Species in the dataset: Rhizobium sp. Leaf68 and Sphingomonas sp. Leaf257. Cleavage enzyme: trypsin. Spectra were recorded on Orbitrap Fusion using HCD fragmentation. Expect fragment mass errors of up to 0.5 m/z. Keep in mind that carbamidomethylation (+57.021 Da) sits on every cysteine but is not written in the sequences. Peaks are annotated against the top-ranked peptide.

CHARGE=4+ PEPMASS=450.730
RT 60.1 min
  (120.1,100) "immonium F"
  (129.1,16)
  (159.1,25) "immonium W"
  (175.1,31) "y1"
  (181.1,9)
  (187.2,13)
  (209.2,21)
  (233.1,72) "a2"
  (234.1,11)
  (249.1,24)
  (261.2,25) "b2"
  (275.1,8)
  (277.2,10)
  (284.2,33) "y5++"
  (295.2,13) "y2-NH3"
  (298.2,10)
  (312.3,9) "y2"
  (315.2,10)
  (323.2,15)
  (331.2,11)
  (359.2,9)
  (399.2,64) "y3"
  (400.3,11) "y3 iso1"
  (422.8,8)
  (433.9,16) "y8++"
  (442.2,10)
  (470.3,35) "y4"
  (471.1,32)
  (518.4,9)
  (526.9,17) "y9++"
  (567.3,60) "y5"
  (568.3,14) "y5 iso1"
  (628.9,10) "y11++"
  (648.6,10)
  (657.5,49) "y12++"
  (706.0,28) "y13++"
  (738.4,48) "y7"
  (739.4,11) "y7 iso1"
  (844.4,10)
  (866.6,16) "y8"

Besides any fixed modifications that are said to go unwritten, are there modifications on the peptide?
No, none to report.

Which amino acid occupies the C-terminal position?
The residue is arginine (R).

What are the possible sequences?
{"LFEPGGFWKGNPASHR": "firm, 99%"}